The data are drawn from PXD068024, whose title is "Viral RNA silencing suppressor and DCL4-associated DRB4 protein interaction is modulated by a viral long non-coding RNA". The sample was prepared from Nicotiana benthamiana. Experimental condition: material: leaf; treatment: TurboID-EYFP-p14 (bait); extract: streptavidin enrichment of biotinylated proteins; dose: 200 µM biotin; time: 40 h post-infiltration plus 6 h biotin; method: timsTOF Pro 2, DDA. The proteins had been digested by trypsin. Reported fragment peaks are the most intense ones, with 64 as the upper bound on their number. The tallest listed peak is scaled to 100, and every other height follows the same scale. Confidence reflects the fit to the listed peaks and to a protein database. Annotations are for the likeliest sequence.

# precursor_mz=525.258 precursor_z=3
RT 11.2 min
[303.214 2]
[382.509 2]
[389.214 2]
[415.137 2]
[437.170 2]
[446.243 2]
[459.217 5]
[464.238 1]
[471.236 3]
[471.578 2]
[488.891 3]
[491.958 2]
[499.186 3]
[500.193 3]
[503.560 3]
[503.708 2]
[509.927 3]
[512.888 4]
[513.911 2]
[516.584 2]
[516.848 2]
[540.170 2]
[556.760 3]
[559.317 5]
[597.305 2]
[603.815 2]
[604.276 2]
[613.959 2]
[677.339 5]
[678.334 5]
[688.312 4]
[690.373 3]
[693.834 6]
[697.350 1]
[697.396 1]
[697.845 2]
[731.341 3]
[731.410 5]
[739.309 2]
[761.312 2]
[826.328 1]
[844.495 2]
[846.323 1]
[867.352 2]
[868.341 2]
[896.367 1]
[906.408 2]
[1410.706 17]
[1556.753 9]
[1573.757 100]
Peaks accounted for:
| m/z | ion |
|---|---|
| 303.21 | y2 +KR |
| 731.41 | y6 |
| 844.50 | y7 +L |
| 677.34 | y11++ |
| 1410.71 | y12 +G |
| 697.35 | y12-NH3++ |
First choice: YGDEQHLDEALKR
Reliability: fairly high
PTMs: none; Calculated mass: 1572.7532 Da; Residues the ladder does not order: D3-H6, D8-L11, K12-R13